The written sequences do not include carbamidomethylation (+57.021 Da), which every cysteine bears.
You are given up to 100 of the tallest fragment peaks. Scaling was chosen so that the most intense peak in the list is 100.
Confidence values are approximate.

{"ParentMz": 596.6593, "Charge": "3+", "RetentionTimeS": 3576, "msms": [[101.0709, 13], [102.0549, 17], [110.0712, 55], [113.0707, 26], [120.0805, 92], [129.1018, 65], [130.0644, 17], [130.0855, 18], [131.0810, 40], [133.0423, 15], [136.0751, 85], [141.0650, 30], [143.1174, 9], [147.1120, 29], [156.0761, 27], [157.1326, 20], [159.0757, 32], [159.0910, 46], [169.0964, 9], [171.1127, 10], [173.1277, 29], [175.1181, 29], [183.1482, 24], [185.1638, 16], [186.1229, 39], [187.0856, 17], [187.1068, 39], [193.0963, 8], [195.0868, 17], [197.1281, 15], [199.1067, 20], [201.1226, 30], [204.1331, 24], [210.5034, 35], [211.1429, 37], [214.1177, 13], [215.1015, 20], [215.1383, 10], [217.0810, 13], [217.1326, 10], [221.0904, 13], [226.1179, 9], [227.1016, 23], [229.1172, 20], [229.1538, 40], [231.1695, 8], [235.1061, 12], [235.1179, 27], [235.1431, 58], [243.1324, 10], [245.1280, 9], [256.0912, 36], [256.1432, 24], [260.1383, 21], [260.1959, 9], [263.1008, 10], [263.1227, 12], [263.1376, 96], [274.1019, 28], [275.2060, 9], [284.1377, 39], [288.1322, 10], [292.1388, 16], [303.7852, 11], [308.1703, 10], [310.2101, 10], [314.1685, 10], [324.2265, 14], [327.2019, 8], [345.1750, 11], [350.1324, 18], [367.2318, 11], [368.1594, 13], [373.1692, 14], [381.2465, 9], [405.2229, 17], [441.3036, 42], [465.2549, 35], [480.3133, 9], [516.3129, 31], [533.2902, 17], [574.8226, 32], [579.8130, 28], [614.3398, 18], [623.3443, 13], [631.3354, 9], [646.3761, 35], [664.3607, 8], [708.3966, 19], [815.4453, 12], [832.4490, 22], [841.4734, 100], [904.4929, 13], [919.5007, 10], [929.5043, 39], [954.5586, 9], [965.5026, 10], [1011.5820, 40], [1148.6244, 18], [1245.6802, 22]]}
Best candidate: GTDVVAPHGIPLDLLDR
Match probability: 0.99
Alternative assignments: n/a
Modifications: none; Elemental formula: C79H130N22O25; Calculated mass: 1786.9577 Da; Intensity explained: 29%; Bond coverage: 11 of 16; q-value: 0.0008; Source protein: RuvB-like helicase (LOC116289581, A0A6P8HIC3); Location: 340-356; Measured neutral mass: 1786.956 Da; Residues whose order the peaks leave open: G1-T2, V5-A6, P11-L12, L14-D16
Peak identities: 110.0712 immonium H, 131.0810 a2, 141.0650 b2-H2O, 159.0757 b2, 175.1181 y1, 256.0912 b3-H2O, 274.1019 b3, 292.1388 int. PHG, 308.1703 int. HGI, 314.1685 int. DVV, 324.2265 int. IPL, 345.1750 a4, 367.2318 int. VVAP, 373.1692 b4, 381.2465 int. GIPL, 405.2229 int. VAPH, 516.3129 y4, 574.8226 y10++, 614.3398 y11-H2O++, 623.3443 y11++, 631.3354 y5, 708.3966 y13++, 815.4453 y15++, 841.4734 y7, 954.5586 y8, 1011.5820 y9, 1148.6244 y10, 1245.6802 y11

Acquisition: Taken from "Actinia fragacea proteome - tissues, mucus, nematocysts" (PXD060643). organism=Actinia fragacea. Experimental condition: extract: SDT buffer protein extract, trypsin digest. The peptides result from digestion with trypsin. Instrument and fragmentation method: Q Exactive HF, HCD.